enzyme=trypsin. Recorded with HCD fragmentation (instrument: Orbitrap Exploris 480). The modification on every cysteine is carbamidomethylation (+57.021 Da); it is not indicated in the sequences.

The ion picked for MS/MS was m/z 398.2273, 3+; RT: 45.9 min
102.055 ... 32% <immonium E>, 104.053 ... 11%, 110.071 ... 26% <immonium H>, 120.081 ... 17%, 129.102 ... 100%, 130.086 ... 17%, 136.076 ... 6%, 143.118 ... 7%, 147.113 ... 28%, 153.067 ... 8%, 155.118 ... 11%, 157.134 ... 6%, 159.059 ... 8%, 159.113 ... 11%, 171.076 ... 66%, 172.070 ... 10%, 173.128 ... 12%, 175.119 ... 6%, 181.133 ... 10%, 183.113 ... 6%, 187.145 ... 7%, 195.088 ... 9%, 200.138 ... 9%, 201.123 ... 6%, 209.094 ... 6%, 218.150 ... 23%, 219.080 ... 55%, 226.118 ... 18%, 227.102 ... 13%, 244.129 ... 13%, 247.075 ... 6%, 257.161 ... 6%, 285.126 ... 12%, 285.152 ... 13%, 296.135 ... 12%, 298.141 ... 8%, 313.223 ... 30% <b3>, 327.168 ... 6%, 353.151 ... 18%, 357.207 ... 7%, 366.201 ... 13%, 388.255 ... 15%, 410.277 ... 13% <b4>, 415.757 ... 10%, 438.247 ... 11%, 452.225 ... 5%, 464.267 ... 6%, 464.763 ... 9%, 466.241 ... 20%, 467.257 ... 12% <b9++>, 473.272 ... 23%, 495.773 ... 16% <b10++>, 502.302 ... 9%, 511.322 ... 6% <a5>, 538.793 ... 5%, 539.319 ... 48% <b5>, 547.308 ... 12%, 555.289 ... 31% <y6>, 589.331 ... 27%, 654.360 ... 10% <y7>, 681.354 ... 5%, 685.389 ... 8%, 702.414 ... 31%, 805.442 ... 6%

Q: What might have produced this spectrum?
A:
- KIAPEVSAHGIA (0.99)
Probably mixed in: DMDKLSNGLAK, 3+, precursor 397.87. Ions: y1 147.11, y2 218.15, b2 247.08, y4 388.26, y5 502.30, y6 589.33, y7 702.41